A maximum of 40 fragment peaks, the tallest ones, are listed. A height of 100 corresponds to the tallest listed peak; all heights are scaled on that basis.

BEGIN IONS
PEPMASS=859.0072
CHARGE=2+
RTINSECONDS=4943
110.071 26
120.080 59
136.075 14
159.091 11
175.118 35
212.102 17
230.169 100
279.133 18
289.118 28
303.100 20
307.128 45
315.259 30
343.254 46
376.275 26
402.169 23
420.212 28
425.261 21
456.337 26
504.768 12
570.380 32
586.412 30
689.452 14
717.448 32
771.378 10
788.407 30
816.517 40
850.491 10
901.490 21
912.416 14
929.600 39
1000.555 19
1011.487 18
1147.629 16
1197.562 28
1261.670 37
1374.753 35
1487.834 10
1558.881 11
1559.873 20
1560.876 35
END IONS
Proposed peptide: [+229.1629]-LLNFVLPNMTLGR
Match confidence: 99%
Modifications: a TMT 6/10/11-plex tag on the N-terminus | Calculated mass: 1715.9959 Da | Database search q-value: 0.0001 | Taxon: Mus musculus | Observed mass: 1716.000 Da
Peak assignments: 120.08 -> imm. F, 175.12 -> y1, 212.10 -> int PN, 230.17 -> tag ion, 315.26 -> a1, 343.25 -> b1, 456.34 -> b2, 570.38 -> b3, 689.45 -> a4, 717.45 -> b4, 771.38 -> y7-NH3, 788.41 -> y7, 816.52 -> b5, 850.49 -> precursor-NH3++, 901.49 -> y8, 929.60 -> b6, 1000.56 -> y9, 1147.63 -> y10, 1261.67 -> y11, 1374.75 -> y12

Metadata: Source species: Mus musculus. Experimental condition: strain: C57BL/6N; sex: male and female mixed in TMT set. Digest: trypsin. Fragmentation was carried out by HCD, with Orbitrap Exploris 240 as the instrument.